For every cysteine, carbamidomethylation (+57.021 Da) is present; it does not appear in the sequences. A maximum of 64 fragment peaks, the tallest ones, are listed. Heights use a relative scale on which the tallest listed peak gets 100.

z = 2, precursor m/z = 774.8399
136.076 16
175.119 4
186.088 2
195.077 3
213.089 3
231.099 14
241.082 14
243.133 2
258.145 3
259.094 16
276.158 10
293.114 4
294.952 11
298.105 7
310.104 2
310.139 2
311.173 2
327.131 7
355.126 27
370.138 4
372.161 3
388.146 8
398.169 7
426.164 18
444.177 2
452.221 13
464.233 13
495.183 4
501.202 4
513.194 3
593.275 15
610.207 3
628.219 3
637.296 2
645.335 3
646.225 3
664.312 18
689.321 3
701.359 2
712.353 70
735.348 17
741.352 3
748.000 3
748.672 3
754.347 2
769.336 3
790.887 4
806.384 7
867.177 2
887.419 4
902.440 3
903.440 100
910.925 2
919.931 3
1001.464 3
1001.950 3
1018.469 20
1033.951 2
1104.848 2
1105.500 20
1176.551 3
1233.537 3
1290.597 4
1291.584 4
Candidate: EEGGASDPAAAQ[Deamidated]GMTR
Conf.: 0.99
Mods: deamidation on Q12
Precursor mass error: +8.4 ppm
Explained intensity: 61%
Species: Homo sapiens
Observed mass: 1547.665 Da
Fragment ions: y1 = 175.119; y4 = 464.233; y5 = 593.275; y6 = 664.312; y7 = 735.348; y8 = 806.384; y9 = 903.440; y9 2+ = 452.221; y10 = 1018.469; y11 = 1105.500; y12 = 1176.551; y13 = 1233.537; y14 = 1290.597; b2 = 259.094; b5 = 444.177; b7 = 646.225; b2-H2O = 241.082; b3-H2O = 298.105; b4-H2O = 355.126; b5-H2O = 426.164; b6-H2O = 513.194; b7-H2O = 628.219; a2 = 231.099; int. GGA = 186.088; int. DP = 213.089; int. PAAA = 311.173

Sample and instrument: The origin of the sample is Homo sapiens. The peptides come from proteins digested with trypsin. The spectra were recorded with HCD fragmentation.